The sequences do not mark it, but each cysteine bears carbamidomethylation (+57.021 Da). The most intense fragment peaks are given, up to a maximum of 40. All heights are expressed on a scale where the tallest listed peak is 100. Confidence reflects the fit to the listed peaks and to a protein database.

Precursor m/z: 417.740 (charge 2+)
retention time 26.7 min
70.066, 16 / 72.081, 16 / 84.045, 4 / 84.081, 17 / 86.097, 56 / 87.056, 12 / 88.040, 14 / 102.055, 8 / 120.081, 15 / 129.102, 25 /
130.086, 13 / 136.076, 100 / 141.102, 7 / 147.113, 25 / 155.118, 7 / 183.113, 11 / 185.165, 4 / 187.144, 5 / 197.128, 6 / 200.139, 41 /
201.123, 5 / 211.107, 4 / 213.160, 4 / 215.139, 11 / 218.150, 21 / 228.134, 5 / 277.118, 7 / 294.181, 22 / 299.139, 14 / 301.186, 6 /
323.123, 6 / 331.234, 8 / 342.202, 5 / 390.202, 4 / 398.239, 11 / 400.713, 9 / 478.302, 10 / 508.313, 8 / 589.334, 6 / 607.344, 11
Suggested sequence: NLEFLAK (confident)
Mods: none
Matched intensity: 51%
Cleavages seen: 5 of 6
Neutral mass: 833.465 Da
Order not fixed by the main ion series: N1-L2
Fragment matches:
70.066, 16 <?> / 72.081, 16 <?> / 84.045, 4 <imm E-H2O> / 84.081, 17 <imm K-NH3> / 86.097, 56 <imm L/I> / 87.056, 12 <a1> / 88.040, 14 <?> / 102.055, 8 <imm E> / 120.081, 15 <imm F> / 129.102, 25 <y1-H2O> /
130.086, 13 <y1-NH3> / 136.076, 100 <?> / 141.102, 7 <?> / 147.113, 25 <y1> / 155.118, 7 <?> / 183.113, 11 <?> / 185.165, 4 <?> / 187.144, 5 <?> / 197.128, 6 <?> / 200.139, 41 <a2> /
201.123, 5 <y2-NH3> / 211.107, 4 <b2-NH3> / 213.160, 4 <?> / 215.139, 11 <?> / 218.150, 21 <y2> / 228.134, 5 <b2> / 277.118, 7 <internal EF> / 294.181, 22 <?> / 299.139, 14 <?> / 301.186, 6 <?> /
323.123, 6 <?> / 331.234, 8 <y3> / 342.202, 5 <?> / 390.202, 4 <internal LEF> / 398.239, 11 <?> / 400.713, 9 <?> / 478.302, 10 <y4> / 508.313, 8 <?> / 589.334, 6 <y5-H2O> / 607.344, 11 <y5>

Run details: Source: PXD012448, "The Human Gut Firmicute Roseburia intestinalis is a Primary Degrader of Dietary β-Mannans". The sample derives from Roseburia intestinalis L1-82. Sample conditions: strain: L1-82; genome: PRJNA30005; medium: YCFA with 0.5% acetylated galactoglucomannan; time: mid-exponential phase. The protease used was trypsin. These are HCD spectra acquired on Q Exactive.